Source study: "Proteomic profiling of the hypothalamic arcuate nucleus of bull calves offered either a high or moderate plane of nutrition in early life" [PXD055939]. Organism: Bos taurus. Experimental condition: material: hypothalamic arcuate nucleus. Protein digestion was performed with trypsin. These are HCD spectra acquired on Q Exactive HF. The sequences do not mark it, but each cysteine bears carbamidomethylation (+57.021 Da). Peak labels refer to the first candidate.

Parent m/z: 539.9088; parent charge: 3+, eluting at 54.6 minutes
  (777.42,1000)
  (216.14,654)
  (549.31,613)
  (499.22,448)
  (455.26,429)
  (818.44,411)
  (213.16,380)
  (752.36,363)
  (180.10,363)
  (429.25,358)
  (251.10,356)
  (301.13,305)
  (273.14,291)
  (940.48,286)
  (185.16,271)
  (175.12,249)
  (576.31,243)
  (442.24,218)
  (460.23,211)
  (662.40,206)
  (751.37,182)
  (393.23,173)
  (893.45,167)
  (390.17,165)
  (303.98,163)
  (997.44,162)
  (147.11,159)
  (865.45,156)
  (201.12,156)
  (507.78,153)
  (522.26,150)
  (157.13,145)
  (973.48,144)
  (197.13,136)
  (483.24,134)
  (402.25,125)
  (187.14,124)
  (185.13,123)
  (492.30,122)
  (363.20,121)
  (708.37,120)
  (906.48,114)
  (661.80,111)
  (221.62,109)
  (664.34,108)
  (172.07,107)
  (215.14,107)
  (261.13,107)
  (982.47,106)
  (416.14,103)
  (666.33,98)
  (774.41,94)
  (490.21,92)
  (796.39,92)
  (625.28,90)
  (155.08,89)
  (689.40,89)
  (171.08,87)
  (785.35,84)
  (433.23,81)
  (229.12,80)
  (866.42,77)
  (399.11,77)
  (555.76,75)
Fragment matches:
- 175.12: y1+ +R
- 460.23: y4+ +PGM
- 785.35: y7+ +GHM
- 997.44: y9+ +PD
- 499.22: y9++
- 555.76: y10++ +L
- 490.21: y9-H2O++
- 661.80: y12-NH3++
- 251.10: a2+
Peptide: DYQTLPDGHMPGMR
Confidence: fairly high
Other possibilities: none
Elemental formula: C68H104N20O22S2
Calculated mass: 1616.7075 Da
Error: -1.8 ppm
Bonds covered: 5 of 13
Species: Bos taurus
Measured neutral mass: 1616.705 Da
Probably co-isolated: NGEDLGVAFR (2+, m/z 539.27): b2+ 172.07, y3+ 393.23, b4+ 416.14, y4+ 492.30, y5+ 549.31, y6+ 662.40, y7+ 777.42